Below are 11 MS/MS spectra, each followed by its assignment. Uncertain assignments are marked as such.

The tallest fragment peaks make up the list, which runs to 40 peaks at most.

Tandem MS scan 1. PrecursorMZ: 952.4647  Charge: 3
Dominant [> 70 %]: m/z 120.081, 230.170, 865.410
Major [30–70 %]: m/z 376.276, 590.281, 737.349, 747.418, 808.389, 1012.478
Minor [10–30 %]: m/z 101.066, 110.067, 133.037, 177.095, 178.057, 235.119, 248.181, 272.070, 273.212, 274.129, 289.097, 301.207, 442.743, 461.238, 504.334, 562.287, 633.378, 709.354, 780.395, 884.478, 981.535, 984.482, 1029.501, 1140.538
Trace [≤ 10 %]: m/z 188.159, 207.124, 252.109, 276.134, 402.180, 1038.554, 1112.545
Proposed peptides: no peptide assigned
Measured neutral mass: 2854.372 Da

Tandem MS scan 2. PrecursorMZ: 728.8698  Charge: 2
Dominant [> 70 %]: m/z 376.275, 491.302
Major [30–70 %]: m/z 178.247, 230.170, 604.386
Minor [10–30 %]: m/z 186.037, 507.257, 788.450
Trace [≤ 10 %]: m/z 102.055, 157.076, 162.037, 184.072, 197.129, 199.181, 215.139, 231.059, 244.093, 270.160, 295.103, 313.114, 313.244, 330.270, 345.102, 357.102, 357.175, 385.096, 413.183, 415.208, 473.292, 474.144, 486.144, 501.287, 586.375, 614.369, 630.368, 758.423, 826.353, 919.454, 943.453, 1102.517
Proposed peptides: no reliable match
Measured neutral mass: 1455.725 Da

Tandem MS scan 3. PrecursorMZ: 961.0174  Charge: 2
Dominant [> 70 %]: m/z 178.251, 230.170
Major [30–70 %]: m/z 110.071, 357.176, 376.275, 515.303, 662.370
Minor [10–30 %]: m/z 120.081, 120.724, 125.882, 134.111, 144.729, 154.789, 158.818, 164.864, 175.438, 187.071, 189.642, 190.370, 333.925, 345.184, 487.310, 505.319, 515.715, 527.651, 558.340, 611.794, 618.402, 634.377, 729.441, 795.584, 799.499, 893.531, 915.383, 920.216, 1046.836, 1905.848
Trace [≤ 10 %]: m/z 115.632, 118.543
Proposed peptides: no confident match
Measured neutral mass: 1920.020 Da

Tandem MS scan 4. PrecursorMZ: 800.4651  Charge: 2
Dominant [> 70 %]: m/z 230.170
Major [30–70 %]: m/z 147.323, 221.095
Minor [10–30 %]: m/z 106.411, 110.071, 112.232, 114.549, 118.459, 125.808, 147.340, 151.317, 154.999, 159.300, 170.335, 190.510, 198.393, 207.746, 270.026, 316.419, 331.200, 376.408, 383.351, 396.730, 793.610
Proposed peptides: none found
Measured neutral mass: 1598.916 Da

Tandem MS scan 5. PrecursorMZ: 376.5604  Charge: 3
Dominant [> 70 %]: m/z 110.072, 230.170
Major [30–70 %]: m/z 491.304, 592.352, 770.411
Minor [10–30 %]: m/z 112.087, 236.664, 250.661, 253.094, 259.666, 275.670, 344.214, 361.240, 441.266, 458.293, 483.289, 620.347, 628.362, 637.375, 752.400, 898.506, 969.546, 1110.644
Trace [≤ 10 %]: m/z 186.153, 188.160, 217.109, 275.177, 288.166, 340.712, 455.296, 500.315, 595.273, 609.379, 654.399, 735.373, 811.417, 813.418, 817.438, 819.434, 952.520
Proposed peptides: not identified
Measured neutral mass: 1126.659 Da

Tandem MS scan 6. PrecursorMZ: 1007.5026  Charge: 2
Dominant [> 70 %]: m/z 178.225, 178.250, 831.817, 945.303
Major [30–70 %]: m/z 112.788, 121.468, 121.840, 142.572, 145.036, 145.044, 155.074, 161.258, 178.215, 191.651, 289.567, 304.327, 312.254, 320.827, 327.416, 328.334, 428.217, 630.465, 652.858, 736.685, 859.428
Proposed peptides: unassigned
Measured neutral mass: 2012.991 Da

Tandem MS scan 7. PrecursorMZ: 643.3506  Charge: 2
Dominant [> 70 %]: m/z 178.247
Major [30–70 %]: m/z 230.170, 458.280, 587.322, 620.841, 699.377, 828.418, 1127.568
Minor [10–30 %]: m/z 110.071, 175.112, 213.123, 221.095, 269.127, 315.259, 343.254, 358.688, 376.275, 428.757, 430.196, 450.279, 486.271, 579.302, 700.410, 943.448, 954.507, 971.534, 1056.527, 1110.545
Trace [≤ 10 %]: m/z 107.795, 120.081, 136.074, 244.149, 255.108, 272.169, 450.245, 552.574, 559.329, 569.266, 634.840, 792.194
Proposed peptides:
1) [+229.1629]-LDEAPEGK[+42.0106]R (35%)
Measured neutral mass: 1284.687 Da
Identified fragments:
- cleaved tag, 230.170
- b2, 458.280
- y7, 828.418
- b3, 587.322
- y6, 699.377
- y8, 943.448
- b1, 343.254
- a1, 315.259
- a3, 559.329
- precursor-NH3(2+), 634.840

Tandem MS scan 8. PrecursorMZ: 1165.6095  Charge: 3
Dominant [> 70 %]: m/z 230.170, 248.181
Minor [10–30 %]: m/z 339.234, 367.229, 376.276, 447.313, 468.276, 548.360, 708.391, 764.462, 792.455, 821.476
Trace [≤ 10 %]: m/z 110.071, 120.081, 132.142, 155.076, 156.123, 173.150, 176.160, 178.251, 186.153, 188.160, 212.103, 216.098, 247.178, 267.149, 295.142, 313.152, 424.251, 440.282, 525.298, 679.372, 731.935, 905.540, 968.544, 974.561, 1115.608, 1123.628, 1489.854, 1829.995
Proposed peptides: none found
Measured neutral mass: 3493.807 Da

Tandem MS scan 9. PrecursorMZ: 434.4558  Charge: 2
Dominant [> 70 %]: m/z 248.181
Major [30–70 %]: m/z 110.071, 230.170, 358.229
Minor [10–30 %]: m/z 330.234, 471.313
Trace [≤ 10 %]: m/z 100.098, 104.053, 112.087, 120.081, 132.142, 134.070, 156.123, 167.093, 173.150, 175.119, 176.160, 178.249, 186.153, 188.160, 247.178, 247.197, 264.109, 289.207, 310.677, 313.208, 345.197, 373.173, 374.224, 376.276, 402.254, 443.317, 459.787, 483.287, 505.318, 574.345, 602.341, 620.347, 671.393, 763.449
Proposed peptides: unassigned
Measured neutral mass: 866.897 Da

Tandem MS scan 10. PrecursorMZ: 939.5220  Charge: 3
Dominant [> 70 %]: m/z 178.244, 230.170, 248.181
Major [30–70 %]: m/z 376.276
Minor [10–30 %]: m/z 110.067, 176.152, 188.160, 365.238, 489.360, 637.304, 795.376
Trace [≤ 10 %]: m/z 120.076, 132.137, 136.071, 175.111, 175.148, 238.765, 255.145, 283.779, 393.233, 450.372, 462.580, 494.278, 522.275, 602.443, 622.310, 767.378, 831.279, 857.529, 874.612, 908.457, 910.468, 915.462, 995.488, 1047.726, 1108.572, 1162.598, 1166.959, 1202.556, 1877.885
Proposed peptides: no reliable match
Measured neutral mass: 2815.544 Da

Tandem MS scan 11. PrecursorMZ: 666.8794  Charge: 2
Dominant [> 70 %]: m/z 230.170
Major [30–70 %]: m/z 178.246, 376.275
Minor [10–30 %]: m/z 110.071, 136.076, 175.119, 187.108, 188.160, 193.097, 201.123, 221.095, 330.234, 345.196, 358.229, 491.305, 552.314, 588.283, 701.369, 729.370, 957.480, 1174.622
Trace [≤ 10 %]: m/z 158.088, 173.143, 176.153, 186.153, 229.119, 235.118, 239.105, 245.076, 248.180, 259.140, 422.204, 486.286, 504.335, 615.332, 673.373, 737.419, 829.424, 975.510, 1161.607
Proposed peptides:
1) [+229.1629]-QQENIDK[+229.1629] (85%)
Explained intensity: 38%
Measured neutral mass: 1331.744 Da
Identified fragments:
- cleaved tag, 230.170
- y1, 376.275
- b6, 957.480
- b1, 358.229
- y2, 491.305
- a1, 330.234
- b4, 729.370
- b3, 615.332
- b2, 486.286

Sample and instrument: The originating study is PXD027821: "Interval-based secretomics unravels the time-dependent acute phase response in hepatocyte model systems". Sample source (organism): Homo sapiens. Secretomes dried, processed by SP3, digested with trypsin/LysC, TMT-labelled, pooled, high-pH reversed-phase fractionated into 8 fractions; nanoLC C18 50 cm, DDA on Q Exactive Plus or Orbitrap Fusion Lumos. Protease used: trypsin.